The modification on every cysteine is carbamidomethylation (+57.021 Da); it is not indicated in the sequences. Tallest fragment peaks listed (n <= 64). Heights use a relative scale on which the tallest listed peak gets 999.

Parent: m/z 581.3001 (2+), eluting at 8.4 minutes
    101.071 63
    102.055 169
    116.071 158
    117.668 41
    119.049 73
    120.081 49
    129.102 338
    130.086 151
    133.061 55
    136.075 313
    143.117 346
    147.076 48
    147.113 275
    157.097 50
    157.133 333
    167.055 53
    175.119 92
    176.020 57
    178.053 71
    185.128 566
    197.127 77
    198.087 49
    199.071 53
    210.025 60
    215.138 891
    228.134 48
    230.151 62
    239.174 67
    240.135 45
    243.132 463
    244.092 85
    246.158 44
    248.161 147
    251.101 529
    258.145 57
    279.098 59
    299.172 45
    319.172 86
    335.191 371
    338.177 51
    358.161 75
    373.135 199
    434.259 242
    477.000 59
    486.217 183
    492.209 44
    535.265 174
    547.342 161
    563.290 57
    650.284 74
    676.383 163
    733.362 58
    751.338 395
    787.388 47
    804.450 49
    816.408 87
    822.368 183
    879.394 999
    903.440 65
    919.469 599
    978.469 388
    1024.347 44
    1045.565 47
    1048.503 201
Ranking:
- LEDQEIVSTK - fairly high
PTMs: none; Elemental formula: C49H84N12O20; Monoisotopic mass: 1160.5925 Da; Intensity explained: 43%; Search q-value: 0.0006; Protein: S1 motif domain-containing protein (DDB_G0286941, Q54L26); Taxon: Dictyostelium discoideum; Neutral mass: 1160.586 Da; Residues whose order the peaks leave open: none
Assigned peaks:
ion	m/z
Q immonium	101.071
E immonium	102.055
y1-H2O	129.102
y1-NH3	130.086
y1	147.113
a2	215.138
y2-H2O	230.151
b2	243.132
y2	248.161
y3	335.191
b3	358.161
int EDQ	373.135
y4	434.259
b4	486.217
y5	547.342
y6	676.383
y7	804.450
y8	919.469
y9	1048.503

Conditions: The study's record names Dictyostelium discoideum and Salmonella enterica subsp. enterica serovar Typhimurium str. 14028S. Recorded for this sample: fraction: gel slice 1. The protease used was trypsin. The peptide ions were fragmented by HCD; the mass spectrometer was Q Exactive.